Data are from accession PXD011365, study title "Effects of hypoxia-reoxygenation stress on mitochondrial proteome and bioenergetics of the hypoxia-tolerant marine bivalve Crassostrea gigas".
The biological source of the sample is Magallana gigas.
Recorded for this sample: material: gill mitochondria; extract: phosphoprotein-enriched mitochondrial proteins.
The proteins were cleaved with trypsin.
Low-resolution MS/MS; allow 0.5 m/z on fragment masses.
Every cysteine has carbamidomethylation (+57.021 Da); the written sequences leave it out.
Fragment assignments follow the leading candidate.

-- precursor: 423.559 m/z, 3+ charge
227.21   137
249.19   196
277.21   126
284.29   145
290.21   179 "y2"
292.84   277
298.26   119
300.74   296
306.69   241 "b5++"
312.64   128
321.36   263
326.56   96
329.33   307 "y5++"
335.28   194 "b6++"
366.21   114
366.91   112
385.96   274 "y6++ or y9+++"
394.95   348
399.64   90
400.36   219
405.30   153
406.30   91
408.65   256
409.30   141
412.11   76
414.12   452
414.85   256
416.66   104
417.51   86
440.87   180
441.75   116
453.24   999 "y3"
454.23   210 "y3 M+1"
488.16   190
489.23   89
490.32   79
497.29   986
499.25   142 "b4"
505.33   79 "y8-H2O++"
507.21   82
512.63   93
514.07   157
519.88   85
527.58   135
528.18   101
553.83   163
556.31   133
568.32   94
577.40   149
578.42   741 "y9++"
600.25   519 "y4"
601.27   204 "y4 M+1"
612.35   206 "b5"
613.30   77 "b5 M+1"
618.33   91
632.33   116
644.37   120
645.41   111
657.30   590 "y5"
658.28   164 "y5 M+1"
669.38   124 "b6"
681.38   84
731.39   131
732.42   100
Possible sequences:
1) IKEQLGFYDR, probability 99%
Modified residues: none; Molecular formula: C58H89N15O17; Calculated monoisotopic mass: 1267.6561 Da; Share of listed intensity explained: 40%; Measured neutral mass: 1267.655 Da